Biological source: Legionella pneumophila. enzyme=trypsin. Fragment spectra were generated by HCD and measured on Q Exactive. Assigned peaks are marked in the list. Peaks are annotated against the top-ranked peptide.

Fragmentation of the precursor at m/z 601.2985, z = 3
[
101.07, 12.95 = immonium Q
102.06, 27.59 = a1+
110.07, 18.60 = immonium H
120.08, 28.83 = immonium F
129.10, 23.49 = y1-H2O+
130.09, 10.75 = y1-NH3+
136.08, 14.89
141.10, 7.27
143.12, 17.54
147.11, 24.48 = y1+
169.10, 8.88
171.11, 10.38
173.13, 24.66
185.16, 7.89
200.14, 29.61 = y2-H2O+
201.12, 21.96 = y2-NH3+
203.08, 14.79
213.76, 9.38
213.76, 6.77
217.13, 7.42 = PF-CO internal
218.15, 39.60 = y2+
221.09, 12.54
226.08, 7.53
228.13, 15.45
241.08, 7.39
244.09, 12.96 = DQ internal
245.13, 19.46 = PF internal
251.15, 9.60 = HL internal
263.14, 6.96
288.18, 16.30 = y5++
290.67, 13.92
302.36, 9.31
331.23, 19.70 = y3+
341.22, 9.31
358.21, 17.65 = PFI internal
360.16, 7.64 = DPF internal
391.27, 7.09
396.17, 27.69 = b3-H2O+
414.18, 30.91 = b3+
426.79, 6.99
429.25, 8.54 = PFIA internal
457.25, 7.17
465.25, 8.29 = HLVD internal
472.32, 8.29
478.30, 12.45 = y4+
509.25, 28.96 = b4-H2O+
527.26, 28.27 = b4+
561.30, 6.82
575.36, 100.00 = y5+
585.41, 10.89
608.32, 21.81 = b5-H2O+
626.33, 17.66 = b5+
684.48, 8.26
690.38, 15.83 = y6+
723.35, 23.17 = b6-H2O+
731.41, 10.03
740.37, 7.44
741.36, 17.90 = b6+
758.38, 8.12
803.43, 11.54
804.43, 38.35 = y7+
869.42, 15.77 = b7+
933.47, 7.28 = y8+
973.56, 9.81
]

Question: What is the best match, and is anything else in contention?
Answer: EFHLVDQENDPFIAK 99%

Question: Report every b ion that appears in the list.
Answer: b3, b4, b5, b6 and b7.

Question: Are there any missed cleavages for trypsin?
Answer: Zero.